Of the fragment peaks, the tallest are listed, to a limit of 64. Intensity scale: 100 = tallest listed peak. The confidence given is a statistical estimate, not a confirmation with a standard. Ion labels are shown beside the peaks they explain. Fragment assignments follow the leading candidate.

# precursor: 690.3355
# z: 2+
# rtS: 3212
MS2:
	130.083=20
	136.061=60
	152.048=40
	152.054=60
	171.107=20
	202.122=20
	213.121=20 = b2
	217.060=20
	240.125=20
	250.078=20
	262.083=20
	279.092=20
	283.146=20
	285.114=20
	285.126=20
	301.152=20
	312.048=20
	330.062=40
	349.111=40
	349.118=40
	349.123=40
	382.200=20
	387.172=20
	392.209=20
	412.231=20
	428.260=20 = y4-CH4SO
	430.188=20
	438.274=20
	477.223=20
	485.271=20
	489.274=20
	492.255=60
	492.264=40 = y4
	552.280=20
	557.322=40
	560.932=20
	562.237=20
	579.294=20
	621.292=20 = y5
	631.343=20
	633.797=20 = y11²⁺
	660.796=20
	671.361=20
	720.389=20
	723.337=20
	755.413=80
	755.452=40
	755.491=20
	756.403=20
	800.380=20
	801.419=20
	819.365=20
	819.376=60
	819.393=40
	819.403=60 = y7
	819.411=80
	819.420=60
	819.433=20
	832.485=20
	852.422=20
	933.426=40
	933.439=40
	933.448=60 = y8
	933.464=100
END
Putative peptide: [+42.0106]-AVSM[+15.9949]NPTEGLM[+15.9949]R
Reliability: probable
Competing matches: n/a
Modifications: acetylation on the N-terminus, oxidation on M4 and oxidation on M11
Formula: C55H94N16O21S2
Calculated mass: 1378.6221 Da
Precursor mass error: +24.9 ppm
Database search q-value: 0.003
Neutral mass: 1378.656 Da
Stretches of unproven order: S3-M4, P6-T7, G9-R12

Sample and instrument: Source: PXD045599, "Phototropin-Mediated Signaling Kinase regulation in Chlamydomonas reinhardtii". Species: Chlamydomonas reinhardtii. Protease used: trypsin. What were the spectra measured on? TripleTOF 5600.